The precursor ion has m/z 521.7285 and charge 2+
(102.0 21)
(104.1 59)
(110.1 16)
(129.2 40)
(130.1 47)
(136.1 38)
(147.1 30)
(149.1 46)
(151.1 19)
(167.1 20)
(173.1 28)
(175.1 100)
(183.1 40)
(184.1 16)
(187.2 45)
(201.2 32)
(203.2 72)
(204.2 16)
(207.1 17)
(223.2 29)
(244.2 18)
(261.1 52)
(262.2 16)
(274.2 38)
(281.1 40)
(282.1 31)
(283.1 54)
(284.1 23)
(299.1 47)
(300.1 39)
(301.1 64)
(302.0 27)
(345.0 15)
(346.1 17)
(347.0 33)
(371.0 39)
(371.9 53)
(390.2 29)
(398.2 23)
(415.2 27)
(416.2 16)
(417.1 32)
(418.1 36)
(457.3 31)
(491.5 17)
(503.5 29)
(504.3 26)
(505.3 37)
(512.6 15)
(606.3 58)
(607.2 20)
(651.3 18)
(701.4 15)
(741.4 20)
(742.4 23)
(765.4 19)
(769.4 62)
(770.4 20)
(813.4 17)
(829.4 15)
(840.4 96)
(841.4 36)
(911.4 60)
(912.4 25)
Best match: MAAYTDEGGK (confident, 99%)
Mods: none | Chemical formula: C43H67N11O17S | Mass error: -1.2 ppm | Backbone bonds with an ion: 9 of 9 | Species: Mus musculus | Observed mass: 1041.442 Da | Residues whose order the peaks leave open: none
Identified fragments: 129.2 -> y(1)-H2O, 136.1 -> Imm-Y, 147.1 -> y(1), 175.1 -> a(2), 203.2 -> b(2), 204.2 -> y(2), 244.2 -> y(3)-NH3 or y(5)-H2O²⁺, 261.1 -> y(3), 274.2 -> b(3), 390.2 -> y(4), 505.3 -> y(5), 512.6 -> p-H2O²⁺, 606.3 -> y(6), 607.2 -> y(6)+i, 769.4 -> y(7), 770.4 -> y(7)+i, 840.4 -> y(8), 841.4 -> y(8)+i, 911.4 -> y(9), 912.4 -> y(9)+i

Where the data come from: The sample under study is from Mus musculus. The sample: material: pancreatic cancer cells; genotype: wild type (parental); extract: cell surface biotinylation enrichment. Cleavage enzyme: trypsin. Fragmentation was carried out by HCD, with Orbitrap Fusion Lumos as the instrument. Fragment tolerance: 0.5 m/z.